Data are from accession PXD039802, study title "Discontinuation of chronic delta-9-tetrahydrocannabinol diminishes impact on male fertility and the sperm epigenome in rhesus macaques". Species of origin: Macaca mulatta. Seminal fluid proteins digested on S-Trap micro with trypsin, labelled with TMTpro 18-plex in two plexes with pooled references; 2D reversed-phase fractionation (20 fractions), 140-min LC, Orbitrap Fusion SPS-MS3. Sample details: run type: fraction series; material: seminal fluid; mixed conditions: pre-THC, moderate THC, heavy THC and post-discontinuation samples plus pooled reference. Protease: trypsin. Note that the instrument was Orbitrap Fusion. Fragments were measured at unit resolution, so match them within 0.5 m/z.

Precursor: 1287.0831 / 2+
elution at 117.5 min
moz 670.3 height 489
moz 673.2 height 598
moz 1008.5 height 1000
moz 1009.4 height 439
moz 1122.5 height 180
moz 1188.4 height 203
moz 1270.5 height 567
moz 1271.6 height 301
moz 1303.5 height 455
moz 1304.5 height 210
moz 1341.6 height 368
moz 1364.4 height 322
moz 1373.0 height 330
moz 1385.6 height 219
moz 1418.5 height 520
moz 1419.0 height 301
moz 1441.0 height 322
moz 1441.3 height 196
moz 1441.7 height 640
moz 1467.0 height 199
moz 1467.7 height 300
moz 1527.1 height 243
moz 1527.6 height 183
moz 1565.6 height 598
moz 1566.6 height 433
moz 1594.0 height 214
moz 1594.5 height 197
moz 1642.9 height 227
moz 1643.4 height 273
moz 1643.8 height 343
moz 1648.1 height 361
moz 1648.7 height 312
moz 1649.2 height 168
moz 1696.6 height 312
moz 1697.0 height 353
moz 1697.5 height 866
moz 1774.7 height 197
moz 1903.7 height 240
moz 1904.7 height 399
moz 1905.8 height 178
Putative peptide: (+304.21)-YSDESGNMDFDNFISC(+57.02)LVR
Chance of being right: 0.90
Molecular formula: C104[13C]7H166N26[15N]2O38S2
Share of listed intensity explained: 38%
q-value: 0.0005
Stretches of unproven order: Y1-D3, S5-M8, F10-D11, N12-R19
Fragment annotation: 670.3 b3, 1008.5 y8, 1009.4 y8 M+1, 1188.4 b8, 1270.5 y10, 1271.6 y10 M+1, 1303.5 b9, 1304.5 b9 M+1, 1385.6 y11, 1565.6 b11, 1566.6 b11 M+1, 1774.7 y15, 1903.7 y16